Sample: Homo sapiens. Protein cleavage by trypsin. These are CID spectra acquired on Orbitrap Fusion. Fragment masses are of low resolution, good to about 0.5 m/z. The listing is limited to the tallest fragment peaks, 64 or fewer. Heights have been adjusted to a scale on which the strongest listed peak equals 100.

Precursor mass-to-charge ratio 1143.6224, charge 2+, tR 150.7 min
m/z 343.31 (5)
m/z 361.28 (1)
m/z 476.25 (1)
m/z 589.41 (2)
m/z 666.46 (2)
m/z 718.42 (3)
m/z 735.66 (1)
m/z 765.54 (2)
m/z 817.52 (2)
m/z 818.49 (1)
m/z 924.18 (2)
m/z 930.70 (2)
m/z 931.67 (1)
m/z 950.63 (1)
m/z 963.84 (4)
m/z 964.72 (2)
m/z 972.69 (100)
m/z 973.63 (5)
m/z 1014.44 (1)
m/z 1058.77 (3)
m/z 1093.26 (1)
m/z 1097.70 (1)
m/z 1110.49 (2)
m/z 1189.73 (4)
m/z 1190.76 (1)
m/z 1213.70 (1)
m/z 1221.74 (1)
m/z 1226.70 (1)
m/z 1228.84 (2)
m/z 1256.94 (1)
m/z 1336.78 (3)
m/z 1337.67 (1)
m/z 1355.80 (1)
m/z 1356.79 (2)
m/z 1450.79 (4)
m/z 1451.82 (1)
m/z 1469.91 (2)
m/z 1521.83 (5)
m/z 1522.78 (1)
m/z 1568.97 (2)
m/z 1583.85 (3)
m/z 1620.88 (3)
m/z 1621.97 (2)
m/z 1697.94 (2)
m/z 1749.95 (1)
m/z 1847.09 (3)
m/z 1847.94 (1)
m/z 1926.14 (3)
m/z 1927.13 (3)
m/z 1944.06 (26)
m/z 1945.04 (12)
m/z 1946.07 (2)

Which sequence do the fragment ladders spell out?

The precursor has m/z 1143.6224 and charge 2+, which gives a neutral mass of 2285.230 Da.

y series, read from the C-terminus, beginning at water plus a proton (19.018):
y ion 361.28: +342.26 = possibly R + W (order not shown)
y ion 589.41: +228.13 = possibly D + L/I, or E + V, or M + P, or N + N (order not shown)
y ion 718.42: +129.01 = E
y ion 817.52: +99.10 = V
y ion 930.70: +113.18 = L/I
y ion 1058.77: +128.07 = Q
y ion 1189.73: +130.96 = M
y ion 1336.78: +147.05 = F
y ion 1450.79: +114.01 = N
y ion 1521.83: +71.04 = A
y ion 1620.88: +99.05 = V
y ion 1847.09: +226.21 = possibly E + P, or L/I + L/I (order not shown)
y ion 1944.06: +96.97 = P
Last y -> MH+ (whole peptide): 342.18 = L/I with the terminal +229.16

b-ion ladder, read starting at the N-terminus, from a single proton (1.007):
b ion 666.46: +665.45 = an open gap
b ion 765.54: +99.08 = V
b ion 950.63: +185.09 = possibly A + N, or G + Q (order not shown)
b ion 1097.70: +147.07 = F
b ion 1356.79: +259.09 = possibly C(+57.02) + V, or M + Q (order not shown)
b ion 1469.91: +113.12 = L/I
b ion 1568.97: +99.06 = V
b ion 1697.94: +128.97 = E
b ion 1926.14: +228.20 = possibly D + L/I, or E + V, or M + P, or N + N (order not shown)
MH+ less water exceeds the last b ion by 342.09, corresponding to possibly R + W (order not shown)

Together the steps give [TMT6plex]-LP<gap 226.21>VANFMQLVE<gap 228.20><gap 342.26>, with each open stretch written as its mass. I and L are not distinguished.

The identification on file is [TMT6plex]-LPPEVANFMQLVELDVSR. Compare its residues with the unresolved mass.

PE accounts for the 226.21 gap (calc. 226.095).
LD accounts for the 228.20 gap (calc. 228.111).
VSR accounts for the 342.26 gap (calc. 342.202).
The peptide's calculated mass is 2285.229 Da.

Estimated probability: 99%
Fragment ions: 361.28 is y(3)+, 589.41 is y(5)+, 666.46 is b(4)+, 718.42 is y(6)+, 765.54 is b(5)+, 817.52 is y(7)+, 924.18 is y(16)++, 930.70 is y(8)+, 931.67 is y(8)+ isotope, 950.63 is b(7)+, 972.69 is y(17)++, 1058.77 is y(9)+, 1097.70 is b(8)+, 1189.73 is y(10)+, 1190.76 is y(10)+ isotope, 1336.78 is y(11)+, 1337.67 is y(11)+ isotope, 1356.79 is b(10)+, 1450.79 is y(12)+, 1469.91 is b(11)+, 1521.83 is y(13)+, 1522.78 is y(13)+ isotope, 1568.97 is b(12)+, 1620.88 is y(14)+, 1621.97 is y(14)+ isotope, 1697.94 is b(13)+, 1847.09 is y(16)+, 1847.94 is y(16)+ isotope, 1926.14 is b(15)+, 1944.06 is y(17)+, 1945.04 is y(17)+ isotope